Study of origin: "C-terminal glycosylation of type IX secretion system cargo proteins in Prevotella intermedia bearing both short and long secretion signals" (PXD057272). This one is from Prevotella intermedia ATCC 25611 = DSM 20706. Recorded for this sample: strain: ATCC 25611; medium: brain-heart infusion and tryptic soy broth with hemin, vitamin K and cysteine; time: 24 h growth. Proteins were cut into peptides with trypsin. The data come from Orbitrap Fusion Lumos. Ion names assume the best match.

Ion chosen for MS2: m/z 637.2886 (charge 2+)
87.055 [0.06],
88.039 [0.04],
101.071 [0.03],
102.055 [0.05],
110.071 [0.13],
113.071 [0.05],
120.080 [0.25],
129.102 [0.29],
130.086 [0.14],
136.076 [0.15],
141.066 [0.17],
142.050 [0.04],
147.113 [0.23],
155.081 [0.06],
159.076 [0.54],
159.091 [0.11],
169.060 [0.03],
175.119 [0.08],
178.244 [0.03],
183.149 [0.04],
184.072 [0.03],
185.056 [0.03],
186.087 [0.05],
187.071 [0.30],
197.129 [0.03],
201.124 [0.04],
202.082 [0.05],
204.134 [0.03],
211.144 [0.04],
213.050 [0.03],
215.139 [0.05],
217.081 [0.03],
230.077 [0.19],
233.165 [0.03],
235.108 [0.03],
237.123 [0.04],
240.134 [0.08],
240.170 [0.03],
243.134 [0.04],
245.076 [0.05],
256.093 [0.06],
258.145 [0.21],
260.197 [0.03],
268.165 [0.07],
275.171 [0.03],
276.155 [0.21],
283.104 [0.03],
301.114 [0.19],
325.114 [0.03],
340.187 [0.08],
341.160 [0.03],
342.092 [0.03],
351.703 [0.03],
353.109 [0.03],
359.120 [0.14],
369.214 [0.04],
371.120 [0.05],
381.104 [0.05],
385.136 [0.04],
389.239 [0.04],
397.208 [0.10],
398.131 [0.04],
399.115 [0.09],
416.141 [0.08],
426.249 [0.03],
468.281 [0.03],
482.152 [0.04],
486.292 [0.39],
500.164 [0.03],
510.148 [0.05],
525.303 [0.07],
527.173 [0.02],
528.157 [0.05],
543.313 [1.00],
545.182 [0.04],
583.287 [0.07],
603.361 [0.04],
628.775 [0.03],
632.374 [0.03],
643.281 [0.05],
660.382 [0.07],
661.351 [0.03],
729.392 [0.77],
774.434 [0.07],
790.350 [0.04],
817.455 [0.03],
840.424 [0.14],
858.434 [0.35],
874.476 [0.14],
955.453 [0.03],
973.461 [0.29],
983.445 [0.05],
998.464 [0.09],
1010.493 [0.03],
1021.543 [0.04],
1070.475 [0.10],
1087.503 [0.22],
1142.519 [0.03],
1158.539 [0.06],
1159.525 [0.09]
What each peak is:
147.113 → y1
276.155 → y2
389.239 → y3
486.292 → y4
543.313 → y5
729.392 → y6
858.434 → y7
973.461 → y8
1087.503 → y9
1158.539 → y10
187.071 → b2
301.114 → b3
416.141 → b4
545.182 → b5
129.102 → y1-H2O
130.086 → y1-NH3
258.145 → y2-H2O
468.281 → y4-H2O
525.303 → y5-H2O
840.424 → y7-H2O
955.453 → y8-H2O
1070.475 → y9-NH3
169.060 → b2-H2O
283.104 → b3-H2O
398.131 → b4-H2O
399.115 → b4-NH3
527.173 → b5-H2O
528.157 → b5-NH3
88.039 → a1
159.076 → a2
628.775 → precursor-NH3++
155.081 → internal GP
183.149 → internal PL-CO
186.087 → internal AN
202.082 → internal ND-CO
211.144 → internal PL
215.139 → internal LE-CO
217.081 → internal DE-CO
230.077 → internal ND
243.134 → internal LE
245.076 → internal DE
268.165 → internal GPL
340.187 → internal PLE
341.160 → internal WGP
359.120 → internal NDE
397.208 → internal GPLE
87.055 → Imm-N
102.055 → Imm-E
159.091 → Imm-W
Proposed sequence: N(deam)ANDEWGPLEK (prob. 98%)
Formula: C55H80N14O21; Precursor mass error: +0.3 ppm; Residues whose order the peaks leave open: none